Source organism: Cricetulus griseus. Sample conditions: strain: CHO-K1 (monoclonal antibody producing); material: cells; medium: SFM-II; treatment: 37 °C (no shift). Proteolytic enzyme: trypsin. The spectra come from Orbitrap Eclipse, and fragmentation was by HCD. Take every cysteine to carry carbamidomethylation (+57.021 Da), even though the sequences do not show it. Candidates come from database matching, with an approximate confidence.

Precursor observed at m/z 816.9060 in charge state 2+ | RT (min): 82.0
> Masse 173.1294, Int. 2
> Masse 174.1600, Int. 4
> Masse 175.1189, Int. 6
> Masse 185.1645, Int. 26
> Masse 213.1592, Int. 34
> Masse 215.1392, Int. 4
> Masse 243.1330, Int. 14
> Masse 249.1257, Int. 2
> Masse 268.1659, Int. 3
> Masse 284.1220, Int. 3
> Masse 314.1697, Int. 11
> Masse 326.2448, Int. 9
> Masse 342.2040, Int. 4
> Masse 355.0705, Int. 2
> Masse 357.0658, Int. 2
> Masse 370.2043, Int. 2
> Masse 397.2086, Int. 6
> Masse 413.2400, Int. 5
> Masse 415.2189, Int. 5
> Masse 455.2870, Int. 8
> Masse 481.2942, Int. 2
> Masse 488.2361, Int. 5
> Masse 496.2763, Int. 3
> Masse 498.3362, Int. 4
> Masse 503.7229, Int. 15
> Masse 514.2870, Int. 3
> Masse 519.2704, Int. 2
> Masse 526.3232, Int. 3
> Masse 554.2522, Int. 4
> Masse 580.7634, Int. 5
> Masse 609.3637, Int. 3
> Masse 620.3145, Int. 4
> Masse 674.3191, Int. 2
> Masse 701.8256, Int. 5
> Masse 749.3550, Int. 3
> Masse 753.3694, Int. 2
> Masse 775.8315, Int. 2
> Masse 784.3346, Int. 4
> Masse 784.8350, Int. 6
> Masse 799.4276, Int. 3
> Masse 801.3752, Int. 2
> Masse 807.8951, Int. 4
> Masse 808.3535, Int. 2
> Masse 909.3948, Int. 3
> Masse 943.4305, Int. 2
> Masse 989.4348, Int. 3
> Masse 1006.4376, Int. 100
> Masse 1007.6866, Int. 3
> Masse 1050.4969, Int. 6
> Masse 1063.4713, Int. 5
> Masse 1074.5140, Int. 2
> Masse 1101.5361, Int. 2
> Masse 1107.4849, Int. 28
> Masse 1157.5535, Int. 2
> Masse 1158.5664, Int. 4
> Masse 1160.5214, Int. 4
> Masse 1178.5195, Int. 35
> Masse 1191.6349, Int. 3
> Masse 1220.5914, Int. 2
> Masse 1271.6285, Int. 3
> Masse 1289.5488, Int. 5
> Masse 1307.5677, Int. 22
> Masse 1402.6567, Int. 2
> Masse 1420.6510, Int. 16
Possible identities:
  LVLEATPCETGWTR: very high, 99%
Monoisotopic mass: 1631.7977 Da
Intensity explained: 79%
Bonds covered: 10 of 13
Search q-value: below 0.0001
Precursor neutral mass: 1631.797 Da
Residues the ladder does not order: L1-V2, G11-T13
Identified fragments: 175.1189 (y1), 519.2704 (y4), 620.3145 (y5), 749.3550 (y6), 909.3948 (y7), 1006.4376 (y8), 503.7229 (y8++), 1107.4849 (y9), 554.2522 (y9++), 1178.5195 (y10), 1307.5677 (y11), 1420.6510 (y12), 213.1592 (b2), 326.2448 (b3), 455.2870 (b4), 526.3232 (b5), 1160.5214 (y10-H2O), 580.7634 (y10-H2O++), 1289.5488 (y11-H2O), 1402.6567 (y12-H2O), 701.8256 (y12-H2O++), 609.3637 (b6-H2O), 185.1645 (a2), 807.8951 (p-H2O++), 215.1392 (internal LE-CO), 243.1330 (internal LE), 314.1697 (internal LEA), 342.2040 (internal VLE), 413.2400 (internal VLEA), 415.2189 (internal LEAT)